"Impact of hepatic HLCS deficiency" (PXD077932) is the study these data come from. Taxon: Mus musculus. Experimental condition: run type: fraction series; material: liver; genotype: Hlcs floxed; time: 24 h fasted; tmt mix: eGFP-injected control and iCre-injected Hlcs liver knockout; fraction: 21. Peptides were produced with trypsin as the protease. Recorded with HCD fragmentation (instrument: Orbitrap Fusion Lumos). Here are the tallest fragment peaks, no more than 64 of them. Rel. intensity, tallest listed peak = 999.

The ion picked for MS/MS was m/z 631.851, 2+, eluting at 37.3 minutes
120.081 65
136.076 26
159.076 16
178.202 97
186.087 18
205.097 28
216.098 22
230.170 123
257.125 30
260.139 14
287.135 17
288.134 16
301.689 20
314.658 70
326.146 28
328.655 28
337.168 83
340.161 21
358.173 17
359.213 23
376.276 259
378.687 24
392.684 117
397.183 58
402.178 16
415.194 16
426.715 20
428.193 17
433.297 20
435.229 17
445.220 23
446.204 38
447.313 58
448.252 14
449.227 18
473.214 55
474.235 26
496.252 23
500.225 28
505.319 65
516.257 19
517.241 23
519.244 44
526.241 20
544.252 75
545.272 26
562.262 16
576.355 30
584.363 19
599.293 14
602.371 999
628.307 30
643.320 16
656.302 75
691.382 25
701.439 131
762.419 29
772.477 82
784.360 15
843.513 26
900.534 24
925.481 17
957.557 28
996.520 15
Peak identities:
120.081,imm(F)
159.076,internal GT
186.087,internal GGA
205.097,b2
216.098,internal GTG
230.170,whole tag
257.125,internal GGAA
287.135,internal TGGA
288.134,b3-H2O
376.276,y1
402.178,b5-H2O
473.214,b6-H2O
505.319,y2
544.252,b7-H2O
562.262,b7
584.363,y3-H2O
602.371,y3
643.320,b8-H2O
701.439,y4
772.477,y5
843.513,y6
900.534,y7
957.557,y8
Top hit: FGTGGAAVPEK[+229.1629] (secure)
Modified residues: a TMT 6/10/11-plex tag on K11; Calculated mass: 1261.6869 Da; Explained intensity: 62%; Bond coverage: 9 of 10; Protein: Elongin-A (Eloa, Q8CB77); Protein positions: 682-692; Organism: Mus musculus; Precursor neutral mass: 1261.687 Da; Residues the ladder does not order: F1-G2